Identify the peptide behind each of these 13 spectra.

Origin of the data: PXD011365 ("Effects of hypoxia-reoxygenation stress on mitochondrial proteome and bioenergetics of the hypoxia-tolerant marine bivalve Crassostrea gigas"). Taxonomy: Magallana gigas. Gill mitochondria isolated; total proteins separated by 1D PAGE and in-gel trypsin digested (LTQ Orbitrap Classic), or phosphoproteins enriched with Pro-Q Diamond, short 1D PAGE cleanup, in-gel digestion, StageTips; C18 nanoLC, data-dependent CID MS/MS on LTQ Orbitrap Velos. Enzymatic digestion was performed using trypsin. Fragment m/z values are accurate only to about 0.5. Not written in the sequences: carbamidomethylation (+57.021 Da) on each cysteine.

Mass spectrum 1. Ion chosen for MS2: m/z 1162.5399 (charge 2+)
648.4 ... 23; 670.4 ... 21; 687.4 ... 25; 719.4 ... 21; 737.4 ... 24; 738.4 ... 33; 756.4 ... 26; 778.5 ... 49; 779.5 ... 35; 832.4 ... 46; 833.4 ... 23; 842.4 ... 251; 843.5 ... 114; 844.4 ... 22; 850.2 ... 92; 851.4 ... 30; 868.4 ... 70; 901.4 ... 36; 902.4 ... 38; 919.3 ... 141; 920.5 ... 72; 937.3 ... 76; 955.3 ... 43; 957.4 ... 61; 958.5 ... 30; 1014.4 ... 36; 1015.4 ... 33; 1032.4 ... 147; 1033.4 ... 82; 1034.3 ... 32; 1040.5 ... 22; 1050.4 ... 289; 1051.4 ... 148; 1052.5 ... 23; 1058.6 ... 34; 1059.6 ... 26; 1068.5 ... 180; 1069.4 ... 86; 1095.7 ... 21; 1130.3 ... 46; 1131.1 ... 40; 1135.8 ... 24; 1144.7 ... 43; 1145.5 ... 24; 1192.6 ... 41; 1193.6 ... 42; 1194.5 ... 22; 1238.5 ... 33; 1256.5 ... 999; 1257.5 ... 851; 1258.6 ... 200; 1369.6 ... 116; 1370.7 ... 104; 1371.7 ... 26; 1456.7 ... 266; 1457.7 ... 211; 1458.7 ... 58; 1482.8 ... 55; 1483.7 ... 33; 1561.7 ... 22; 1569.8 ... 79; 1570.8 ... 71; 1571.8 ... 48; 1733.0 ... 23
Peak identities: [(842.4, "y6"), (957.4, "y7"), (1058.6, "y8"), (1256.5, "y10"), (1369.6, "y11"), (1456.7, "y12"), (1569.8, "y13"), (1733.0, "y14"), (868.4, "b9"), (955.3, "b10"), (1068.5, "b11"), (1482.8, "b15"), (737.4, "b8-H2O"), (850.2, "b9-H2O"), (937.3, "b10-H2O"), (1050.4, "b11-H2O"), (1561.7, "b16-H2O"), (843.5, "y6 13C"), (958.5, "y7 13C"), (1051.4, "b11-H2O 13C"), (1059.6, "y8 13C"), (1069.4, "b11 13C"), (1257.5, "y10 13C"), (1370.7, "y11 13C"), (1457.7, "y12 13C"), (1483.7, "b15 13C"), (1570.8, "y13 13C")]
Putative peptide: SDGSASSYISLPTTDPFYLM[Oxidation]R
Assignment confidence: strong, 90%
Other candidates: none

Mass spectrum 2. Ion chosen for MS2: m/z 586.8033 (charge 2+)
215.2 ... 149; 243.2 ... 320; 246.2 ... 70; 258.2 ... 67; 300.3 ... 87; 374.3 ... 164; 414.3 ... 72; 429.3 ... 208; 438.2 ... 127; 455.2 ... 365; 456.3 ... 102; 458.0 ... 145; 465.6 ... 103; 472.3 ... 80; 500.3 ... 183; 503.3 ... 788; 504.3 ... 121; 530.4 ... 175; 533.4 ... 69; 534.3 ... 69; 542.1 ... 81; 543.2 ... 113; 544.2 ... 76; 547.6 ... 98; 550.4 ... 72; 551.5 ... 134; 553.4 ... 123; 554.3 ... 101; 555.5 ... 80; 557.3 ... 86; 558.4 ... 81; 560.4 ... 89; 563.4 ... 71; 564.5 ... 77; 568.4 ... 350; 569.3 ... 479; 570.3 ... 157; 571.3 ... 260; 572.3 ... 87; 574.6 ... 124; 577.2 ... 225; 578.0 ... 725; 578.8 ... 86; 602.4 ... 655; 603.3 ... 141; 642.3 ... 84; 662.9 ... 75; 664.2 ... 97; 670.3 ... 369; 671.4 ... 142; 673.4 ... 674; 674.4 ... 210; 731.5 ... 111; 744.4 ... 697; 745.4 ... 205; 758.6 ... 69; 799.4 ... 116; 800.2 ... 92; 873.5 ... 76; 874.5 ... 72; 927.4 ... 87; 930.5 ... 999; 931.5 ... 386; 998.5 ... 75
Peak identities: [(246.2, "y2"), (374.3, "y3"), (503.3, "y4"), (602.4, "y5"), (673.4, "y6"), (744.4, "y7"), (873.5, "y8"), (930.5, "y9"), (530.4, "y10^2"), (243.2, "b2"), (300.3, "b3"), (429.3, "b4"), (500.3, "b5"), (571.3, "b6"), (670.3, "b7"), (799.4, "b8"), (927.4, "b9"), (998.5, "b10"), (215.2, "a2"), (472.3, "a5"), (578.0, "p-H2O^2"), (504.3, "y4 13C"), (572.3, "b6 13C"), (603.3, "y5 13C"), (671.4, "b7 13C"), (674.4, "y6 13C"), (745.4, "y7 13C"), (931.5, "y9 13C")]
Putative peptide: IEGEAAVEQAR
Assignment confidence: strong, 90%
Other candidates: none

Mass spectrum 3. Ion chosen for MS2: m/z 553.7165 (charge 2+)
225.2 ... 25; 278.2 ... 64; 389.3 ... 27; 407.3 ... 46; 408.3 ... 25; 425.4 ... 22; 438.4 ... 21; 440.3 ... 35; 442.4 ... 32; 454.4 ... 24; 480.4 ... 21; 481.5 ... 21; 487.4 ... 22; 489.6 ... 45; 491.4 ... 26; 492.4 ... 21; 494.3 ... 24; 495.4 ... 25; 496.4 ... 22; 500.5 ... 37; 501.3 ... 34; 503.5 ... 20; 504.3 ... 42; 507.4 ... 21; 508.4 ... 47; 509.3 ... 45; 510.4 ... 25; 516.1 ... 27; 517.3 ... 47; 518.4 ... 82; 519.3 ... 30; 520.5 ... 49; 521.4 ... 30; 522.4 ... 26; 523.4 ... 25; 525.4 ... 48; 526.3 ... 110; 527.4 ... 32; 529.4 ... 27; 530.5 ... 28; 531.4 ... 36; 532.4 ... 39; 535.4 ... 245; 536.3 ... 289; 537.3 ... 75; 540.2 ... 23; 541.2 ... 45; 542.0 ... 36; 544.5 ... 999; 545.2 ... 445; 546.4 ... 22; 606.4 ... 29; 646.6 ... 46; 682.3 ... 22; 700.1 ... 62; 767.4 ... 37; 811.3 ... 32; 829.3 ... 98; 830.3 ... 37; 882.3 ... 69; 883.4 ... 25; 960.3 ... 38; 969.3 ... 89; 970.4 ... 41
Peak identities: [(278.2, "y2"), (407.3, "y3"), (767.4, "y6"), (882.3, "y7"), (969.3, "y8"), (225.2, "b2"), (700.1, "b6"), (829.3, "b7"), (960.3, "b8"), (504.3, "y4-H2O"), (682.3, "b6-H2O"), (811.3, "b7-H2O"), (544.5, "p-H2O^2"), (830.3, "b7 13C"), (883.4, "y7 13C"), (970.4, "y8 13C")]
Putative peptide: HSDMNDEMK
Assignment confidence: very strong, 99%
Other candidates: none

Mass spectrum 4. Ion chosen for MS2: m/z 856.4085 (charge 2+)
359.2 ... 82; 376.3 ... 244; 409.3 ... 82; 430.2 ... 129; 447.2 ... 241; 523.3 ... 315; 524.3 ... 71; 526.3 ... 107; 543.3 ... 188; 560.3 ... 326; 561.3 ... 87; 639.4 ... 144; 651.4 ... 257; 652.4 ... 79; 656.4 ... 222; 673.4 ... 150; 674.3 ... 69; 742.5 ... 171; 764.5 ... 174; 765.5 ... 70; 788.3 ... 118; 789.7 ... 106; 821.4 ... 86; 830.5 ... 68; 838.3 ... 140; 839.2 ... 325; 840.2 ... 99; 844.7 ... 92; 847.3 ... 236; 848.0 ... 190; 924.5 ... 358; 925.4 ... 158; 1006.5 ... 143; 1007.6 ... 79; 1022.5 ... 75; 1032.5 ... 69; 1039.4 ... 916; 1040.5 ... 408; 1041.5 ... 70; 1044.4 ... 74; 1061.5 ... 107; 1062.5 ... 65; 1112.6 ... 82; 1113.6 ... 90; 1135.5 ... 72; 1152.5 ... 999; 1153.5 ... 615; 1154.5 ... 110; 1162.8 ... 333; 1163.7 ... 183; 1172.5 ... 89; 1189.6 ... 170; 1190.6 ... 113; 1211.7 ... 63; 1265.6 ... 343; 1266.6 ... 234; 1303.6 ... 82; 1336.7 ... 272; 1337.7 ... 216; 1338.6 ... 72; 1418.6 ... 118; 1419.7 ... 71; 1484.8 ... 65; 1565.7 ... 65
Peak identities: [(409.3, "y3"), (523.3, "y4"), (651.4, "y5"), (764.5, "y6"), (924.5, "y7"), (1039.4, "y8"), (1152.5, "y9"), (1265.6, "y10"), (1336.7, "y11"), (742.5, "y12^2"), (376.3, "b3"), (447.2, "b4"), (560.3, "b5"), (673.4, "b6"), (788.3, "b7"), (1061.5, "b9"), (1189.6, "b10"), (1303.6, "b11"), (1418.6, "b12"), (1565.7, "b13"), (1022.5, "y8-NH3"), (1135.5, "y9-NH3"), (359.2, "b3-NH3"), (430.2, "b4-NH3"), (543.3, "b5-NH3"), (656.4, "b6-NH3"), (1044.4, "b9-NH3"), (847.3, "p-H2O^2"), (524.3, "y4 13C"), (561.3, "b5 13C"), (652.4, "y5 13C"), (674.3, "b6 13C"), (765.5, "y6 13C"), (925.4, "y7 13C"), (1040.5, "y8 13C"), (1062.5, "b9 13C"), (1153.5, "y9 13C"), (1190.6, "b10 13C"), (1266.6, "y10 13C"), (1337.7, "y11 13C"), (1419.7, "b12 13C")]
Putative peptide: NNFAILDCLQNDFK
Assignment confidence: very strong, 99%
Other candidates: none

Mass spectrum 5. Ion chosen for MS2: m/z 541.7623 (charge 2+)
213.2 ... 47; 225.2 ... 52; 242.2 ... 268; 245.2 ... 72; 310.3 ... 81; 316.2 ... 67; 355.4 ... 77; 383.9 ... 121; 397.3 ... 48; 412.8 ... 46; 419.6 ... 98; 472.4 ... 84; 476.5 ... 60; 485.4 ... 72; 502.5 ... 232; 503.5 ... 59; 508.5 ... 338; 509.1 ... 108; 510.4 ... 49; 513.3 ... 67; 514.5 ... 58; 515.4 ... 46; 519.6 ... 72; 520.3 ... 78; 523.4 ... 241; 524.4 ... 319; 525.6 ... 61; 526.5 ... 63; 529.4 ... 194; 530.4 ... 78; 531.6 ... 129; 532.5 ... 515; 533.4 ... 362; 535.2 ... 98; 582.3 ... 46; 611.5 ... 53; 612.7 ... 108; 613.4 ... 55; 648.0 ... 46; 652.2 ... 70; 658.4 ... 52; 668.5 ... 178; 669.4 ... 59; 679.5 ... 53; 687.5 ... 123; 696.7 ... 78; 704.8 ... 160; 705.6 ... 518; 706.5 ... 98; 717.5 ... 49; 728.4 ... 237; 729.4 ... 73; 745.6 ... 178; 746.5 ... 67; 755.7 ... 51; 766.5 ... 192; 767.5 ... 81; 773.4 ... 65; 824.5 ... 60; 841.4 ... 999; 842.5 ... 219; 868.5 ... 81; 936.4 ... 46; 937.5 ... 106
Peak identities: [(310.3, "y2"), (728.4, "y5"), (841.4, "y6"), (485.4, "y7^2"), (242.2, "b2"), (355.4, "b3"), (773.4, "b6"), (936.4, "b7"), (824.5, "y6-NH3"), (225.2, "b2-NH3"), (532.5, "p-H2O^2"), (729.4, "y5 13C"), (842.5, "y6 13C")]
Putative peptide: LQLCEEYK
Assignment confidence: very strong, 98%
Other candidates: none

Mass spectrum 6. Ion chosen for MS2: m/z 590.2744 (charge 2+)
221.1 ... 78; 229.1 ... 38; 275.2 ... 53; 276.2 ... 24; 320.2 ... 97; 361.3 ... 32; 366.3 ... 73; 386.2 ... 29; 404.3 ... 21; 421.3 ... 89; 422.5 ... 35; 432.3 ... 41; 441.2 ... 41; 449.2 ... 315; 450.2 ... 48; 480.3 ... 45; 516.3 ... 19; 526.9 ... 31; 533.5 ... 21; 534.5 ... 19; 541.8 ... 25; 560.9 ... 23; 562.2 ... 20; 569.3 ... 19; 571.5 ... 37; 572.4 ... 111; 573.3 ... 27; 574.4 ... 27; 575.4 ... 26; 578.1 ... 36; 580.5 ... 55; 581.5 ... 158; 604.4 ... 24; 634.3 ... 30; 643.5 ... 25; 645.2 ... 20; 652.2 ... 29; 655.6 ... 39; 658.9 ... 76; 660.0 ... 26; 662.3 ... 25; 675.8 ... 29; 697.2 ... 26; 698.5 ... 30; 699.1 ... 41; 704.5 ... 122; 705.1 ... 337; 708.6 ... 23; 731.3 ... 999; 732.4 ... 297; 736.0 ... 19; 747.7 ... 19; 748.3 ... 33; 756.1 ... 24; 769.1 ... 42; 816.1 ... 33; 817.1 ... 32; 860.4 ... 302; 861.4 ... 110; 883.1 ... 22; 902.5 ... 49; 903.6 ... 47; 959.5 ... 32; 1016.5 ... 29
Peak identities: [(361.3, "y2"), (432.3, "y3"), (634.3, "y5"), (731.3, "y6"), (860.4, "y7"), (959.5, "y8"), (1016.5, "y9"), (221.1, "b2"), (320.2, "b3"), (449.2, "b4"), (748.3, "b7"), (421.3, "a4"), (581.5, "p-H2O^2"), (450.2, "b4 13C"), (732.4, "y6 13C"), (861.4, "y7 13C")]
Putative peptide: YGVEPSDAWR
Assignment confidence: very strong, 99%
Other candidates: none

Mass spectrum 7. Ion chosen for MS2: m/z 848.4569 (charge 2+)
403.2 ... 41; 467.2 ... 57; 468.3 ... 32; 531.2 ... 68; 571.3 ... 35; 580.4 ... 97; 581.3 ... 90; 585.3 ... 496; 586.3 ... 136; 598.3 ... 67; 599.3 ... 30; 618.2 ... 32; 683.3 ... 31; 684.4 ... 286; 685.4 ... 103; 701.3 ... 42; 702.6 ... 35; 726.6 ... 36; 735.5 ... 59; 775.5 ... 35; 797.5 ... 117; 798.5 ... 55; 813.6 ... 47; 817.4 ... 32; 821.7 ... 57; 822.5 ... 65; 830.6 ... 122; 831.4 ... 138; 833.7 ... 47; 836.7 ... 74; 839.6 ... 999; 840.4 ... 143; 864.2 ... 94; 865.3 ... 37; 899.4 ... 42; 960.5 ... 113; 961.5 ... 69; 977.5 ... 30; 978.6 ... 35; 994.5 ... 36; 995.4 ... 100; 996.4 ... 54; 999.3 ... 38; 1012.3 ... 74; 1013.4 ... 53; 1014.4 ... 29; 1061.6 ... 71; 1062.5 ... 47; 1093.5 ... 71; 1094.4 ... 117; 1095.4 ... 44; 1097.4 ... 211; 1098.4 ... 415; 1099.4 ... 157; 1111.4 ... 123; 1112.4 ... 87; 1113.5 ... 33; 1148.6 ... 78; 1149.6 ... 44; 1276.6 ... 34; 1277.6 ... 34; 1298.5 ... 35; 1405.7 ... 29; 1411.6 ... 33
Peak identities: [(585.3, "y5"), (684.4, "y6"), (797.5, "y7"), (960.5, "y8"), (1061.6, "y9"), (1148.6, "y10"), (1276.6, "y11"), (899.4, "b7"), (1012.3, "b8"), (1111.4, "b9"), (403.2, "b3-NH3"), (531.2, "b4-NH3"), (618.2, "b5-NH3"), (994.5, "b8-H2O"), (995.4, "b8-NH3"), (1093.5, "b9-H2O"), (1094.4, "b9-NH3"), (839.6, "p-H2O^2"), (586.3, "y5 13C"), (685.4, "y6 13C"), (798.5, "y7 13C"), (961.5, "y8 13C"), (996.4, "b8-NH3 13C"), (1013.4, "b8 13C"), (1062.5, "y9 13C"), (1095.4, "b9-NH3 13C"), (1112.4, "b9 13C"), (1149.6, "y10 13C"), (1277.6, "y11 13C")]
Putative peptide: QYQQSTYIVPDIIK
Assignment confidence: strong, 90%
Other candidates: none

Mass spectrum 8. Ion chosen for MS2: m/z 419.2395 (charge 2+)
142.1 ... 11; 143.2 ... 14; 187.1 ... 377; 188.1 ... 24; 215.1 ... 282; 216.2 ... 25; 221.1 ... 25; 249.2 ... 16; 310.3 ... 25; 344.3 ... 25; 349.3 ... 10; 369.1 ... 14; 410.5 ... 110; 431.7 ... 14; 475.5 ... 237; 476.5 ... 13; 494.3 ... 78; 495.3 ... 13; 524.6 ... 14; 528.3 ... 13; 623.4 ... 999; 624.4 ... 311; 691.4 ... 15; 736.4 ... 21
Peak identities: [(310.3, "y2"), (494.3, "y4"), (623.4, "y5"), (736.4, "y6"), (215.1, "b2"), (344.3, "b3"), (528.3, "b5"), (691.4, "b6"), (187.1, "a2"), (410.5, "p-H2O^2"), (495.3, "y4 13C"), (624.4, "y5 13C")]
Putative peptide: TLEALYK
Assignment confidence: very strong, 99%
Other candidates: none

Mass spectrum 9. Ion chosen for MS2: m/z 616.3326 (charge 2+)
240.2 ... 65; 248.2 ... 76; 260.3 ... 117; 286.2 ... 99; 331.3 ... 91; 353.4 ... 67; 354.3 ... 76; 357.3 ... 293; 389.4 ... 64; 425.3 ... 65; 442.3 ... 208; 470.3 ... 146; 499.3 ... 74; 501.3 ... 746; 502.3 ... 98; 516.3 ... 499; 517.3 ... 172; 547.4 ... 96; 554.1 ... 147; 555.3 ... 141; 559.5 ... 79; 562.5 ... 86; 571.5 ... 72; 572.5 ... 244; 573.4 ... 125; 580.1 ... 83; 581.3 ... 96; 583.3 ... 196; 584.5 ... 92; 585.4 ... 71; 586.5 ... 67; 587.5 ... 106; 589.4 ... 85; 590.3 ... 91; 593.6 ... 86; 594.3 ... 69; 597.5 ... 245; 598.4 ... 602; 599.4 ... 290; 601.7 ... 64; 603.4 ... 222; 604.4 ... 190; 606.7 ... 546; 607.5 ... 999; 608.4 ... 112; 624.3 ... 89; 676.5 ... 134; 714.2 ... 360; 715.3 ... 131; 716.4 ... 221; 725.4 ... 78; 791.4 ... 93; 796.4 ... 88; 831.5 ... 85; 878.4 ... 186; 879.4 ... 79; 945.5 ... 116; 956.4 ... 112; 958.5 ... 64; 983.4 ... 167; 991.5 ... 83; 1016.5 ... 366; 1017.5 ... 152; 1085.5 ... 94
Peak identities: [(260.3, "y2"), (603.4, "y5"), (716.4, "y6"), (831.5, "y7"), (945.5, "y8"), (1016.5, "y9"), (516.3, "b5"), (1085.5, "b10"), (499.3, "b5-NH3"), (607.5, "p-H2O^2"), (517.3, "b5 13C"), (1017.5, "y9 13C")]
Putative peptide: SKANDLTNQLK
Assignment confidence: very strong, 99%
Other candidates: none

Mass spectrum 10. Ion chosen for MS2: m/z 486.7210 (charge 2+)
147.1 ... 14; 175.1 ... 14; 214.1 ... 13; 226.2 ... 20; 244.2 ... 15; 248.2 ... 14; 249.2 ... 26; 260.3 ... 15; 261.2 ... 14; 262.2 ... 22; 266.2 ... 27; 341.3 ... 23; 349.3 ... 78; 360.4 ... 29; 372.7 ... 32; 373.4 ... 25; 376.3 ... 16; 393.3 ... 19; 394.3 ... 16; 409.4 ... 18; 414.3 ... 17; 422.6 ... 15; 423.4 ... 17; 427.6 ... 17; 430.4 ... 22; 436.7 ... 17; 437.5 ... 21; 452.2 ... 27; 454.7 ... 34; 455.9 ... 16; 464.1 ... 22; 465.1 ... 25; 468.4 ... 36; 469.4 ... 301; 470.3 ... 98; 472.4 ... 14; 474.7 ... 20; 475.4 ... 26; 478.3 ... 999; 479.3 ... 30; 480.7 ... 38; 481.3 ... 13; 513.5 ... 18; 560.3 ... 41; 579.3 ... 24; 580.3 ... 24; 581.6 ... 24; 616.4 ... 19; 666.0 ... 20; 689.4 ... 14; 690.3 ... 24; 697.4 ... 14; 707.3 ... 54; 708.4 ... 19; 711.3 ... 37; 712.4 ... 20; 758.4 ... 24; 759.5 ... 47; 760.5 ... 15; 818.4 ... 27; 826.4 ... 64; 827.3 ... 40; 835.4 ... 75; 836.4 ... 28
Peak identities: [(262.2, "y2"), (579.3, "y4"), (707.3, "y5"), (835.4, "y6"), (266.2, "b2"), (580.3, "b4"), (711.3, "b5"), (826.4, "b6"), (690.3, "y5-NH3"), (818.4, "y6-NH3"), (249.2, "b2-NH3"), (708.4, "y5 13C"), (712.4, "b5 13C"), (827.3, "b6 13C"), (836.4, "y6 13C")]
Putative peptide: HQQWMDK
Assignment confidence: very strong, 99%
Other candidates: none

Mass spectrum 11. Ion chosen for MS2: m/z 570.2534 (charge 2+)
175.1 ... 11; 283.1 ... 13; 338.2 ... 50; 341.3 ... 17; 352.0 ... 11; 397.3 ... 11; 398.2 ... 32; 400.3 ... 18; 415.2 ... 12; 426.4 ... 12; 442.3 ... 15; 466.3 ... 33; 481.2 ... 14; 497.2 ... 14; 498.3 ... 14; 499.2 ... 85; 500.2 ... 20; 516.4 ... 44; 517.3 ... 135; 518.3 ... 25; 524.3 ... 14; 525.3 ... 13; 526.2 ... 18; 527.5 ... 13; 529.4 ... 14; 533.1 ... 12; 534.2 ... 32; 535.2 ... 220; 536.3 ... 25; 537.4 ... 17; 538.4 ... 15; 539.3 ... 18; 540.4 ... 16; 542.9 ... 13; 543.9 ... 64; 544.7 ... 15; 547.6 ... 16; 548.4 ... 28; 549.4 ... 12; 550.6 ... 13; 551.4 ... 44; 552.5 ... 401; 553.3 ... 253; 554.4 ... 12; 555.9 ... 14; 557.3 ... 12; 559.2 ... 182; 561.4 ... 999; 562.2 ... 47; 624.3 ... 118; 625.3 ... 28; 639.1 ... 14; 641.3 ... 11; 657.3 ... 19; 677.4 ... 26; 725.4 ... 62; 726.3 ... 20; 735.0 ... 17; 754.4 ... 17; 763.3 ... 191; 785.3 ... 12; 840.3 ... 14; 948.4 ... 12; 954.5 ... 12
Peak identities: [(338.2, "y2"), (466.3, "y3"), (624.3, "y5"), (725.4, "y6"), (516.4, "b5"), (398.2, "b4-NH3"), (499.2, "b5-NH3"), (561.4, "p-H2O^2"), (500.2, "b5-NH3 13C"), (625.3, "y5 13C"), (726.3, "y6 13C")]
Putative peptide: QGNDTGTQYR
Assignment confidence: strong, 90%
Other candidates: none

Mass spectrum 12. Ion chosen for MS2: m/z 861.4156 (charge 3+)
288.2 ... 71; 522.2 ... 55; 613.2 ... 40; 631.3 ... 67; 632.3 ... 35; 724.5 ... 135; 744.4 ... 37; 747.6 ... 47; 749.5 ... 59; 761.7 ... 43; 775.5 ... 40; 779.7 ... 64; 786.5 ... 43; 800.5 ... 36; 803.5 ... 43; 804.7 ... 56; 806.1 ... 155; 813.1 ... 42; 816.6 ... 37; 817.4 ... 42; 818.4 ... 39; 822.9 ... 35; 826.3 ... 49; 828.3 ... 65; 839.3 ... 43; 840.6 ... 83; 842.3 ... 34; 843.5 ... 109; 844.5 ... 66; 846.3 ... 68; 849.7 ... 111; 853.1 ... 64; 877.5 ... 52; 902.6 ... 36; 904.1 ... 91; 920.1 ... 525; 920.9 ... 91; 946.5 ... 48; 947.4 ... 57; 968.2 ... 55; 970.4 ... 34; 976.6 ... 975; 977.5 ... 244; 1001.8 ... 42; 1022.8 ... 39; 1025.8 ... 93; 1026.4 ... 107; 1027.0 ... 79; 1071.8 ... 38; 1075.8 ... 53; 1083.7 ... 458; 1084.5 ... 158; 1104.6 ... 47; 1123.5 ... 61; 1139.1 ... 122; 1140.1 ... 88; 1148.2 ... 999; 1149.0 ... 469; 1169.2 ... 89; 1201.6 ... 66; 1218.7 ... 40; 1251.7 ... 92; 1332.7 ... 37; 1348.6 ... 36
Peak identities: [(724.5, "y12^2"), (806.1, "y13^2"), (920.1, "y15^2"), (976.6, "y16^2"), (1026.4, "y17^2"), (1083.7, "y18^2"), (1148.2, "y19^2"), (288.2, "b2"), (631.3, "b5"), (744.4, "b6"), (1218.7, "b20^2"), (1139.1, "y19-H2O^2"), (613.2, "b5-H2O"), (632.3, "b5 13C")]
Putative peptide: TWEDVLNNYPLFEQQEATKEK
Assignment confidence: strong, 90%
Other candidates: none

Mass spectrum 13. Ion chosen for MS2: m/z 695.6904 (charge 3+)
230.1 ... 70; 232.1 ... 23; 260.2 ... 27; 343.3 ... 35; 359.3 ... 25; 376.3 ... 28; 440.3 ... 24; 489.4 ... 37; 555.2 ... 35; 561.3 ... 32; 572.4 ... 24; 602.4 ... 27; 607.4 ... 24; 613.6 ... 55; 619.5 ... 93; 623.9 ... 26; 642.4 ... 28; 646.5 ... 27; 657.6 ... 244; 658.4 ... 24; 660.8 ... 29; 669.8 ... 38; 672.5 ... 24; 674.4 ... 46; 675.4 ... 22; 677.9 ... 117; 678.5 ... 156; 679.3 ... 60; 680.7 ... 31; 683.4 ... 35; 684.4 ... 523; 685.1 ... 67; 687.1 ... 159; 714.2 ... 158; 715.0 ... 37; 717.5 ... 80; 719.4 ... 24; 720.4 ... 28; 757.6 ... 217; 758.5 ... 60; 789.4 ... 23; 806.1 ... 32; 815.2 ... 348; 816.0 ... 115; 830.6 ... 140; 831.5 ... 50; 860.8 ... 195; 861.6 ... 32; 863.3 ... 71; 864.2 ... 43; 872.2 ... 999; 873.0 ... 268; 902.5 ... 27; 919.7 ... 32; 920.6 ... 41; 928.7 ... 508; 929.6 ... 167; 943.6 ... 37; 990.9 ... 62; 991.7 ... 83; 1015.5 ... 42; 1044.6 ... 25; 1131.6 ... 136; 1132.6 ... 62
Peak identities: [(714.2, "y13^2"), (757.6, "y14^2"), (815.2, "y15^2"), (872.2, "y16^2"), (928.7, "y17^2"), (619.5, "y17^3"), (230.1, "b2"), (343.3, "b3"), (572.4, "b5"), (678.5, "b13^2"), (440.3, "b4-NH3"), (555.2, "b5-NH3"), (657.6, "y12^2 or y18^3")]
Putative peptide: DNLNDSISAILQASQDKPR
Assignment confidence: strong, 90%
Other candidates: none